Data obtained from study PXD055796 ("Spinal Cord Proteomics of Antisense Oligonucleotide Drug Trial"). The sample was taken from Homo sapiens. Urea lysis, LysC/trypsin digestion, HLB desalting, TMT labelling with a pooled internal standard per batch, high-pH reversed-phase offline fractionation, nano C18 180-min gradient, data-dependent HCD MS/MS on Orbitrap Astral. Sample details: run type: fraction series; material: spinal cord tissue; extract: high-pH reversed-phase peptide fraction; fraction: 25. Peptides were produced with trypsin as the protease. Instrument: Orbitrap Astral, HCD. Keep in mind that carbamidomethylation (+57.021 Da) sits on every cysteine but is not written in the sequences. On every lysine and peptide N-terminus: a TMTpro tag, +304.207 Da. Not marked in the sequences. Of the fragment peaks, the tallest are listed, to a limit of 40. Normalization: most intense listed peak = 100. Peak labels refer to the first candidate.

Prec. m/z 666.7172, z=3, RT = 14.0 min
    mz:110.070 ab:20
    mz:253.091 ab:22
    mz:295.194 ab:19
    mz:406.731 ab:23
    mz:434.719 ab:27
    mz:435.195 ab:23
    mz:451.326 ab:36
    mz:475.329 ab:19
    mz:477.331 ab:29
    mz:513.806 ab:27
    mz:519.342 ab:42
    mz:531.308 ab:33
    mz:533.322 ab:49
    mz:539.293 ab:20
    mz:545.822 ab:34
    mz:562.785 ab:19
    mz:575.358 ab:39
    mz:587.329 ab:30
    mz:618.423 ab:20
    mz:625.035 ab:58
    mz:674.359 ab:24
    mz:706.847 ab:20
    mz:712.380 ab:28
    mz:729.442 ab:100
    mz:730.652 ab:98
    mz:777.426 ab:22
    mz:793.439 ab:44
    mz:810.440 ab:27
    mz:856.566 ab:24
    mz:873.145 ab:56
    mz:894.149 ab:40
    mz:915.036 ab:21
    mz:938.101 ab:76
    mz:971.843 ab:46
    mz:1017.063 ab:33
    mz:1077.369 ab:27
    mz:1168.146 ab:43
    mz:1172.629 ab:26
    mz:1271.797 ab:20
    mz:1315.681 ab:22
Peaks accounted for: 856.566 y7; 533.322 b2 +ID; 793.439 b4 +LM[+15.9949]; 545.822 y9-18^2; 729.442 b4-64; 562.785 b7-18^2; 618.423 a3; 110.070 imm(H)
Ranked matches: {"IDLM[+15.9949]PHDLITQLLR": 0.60}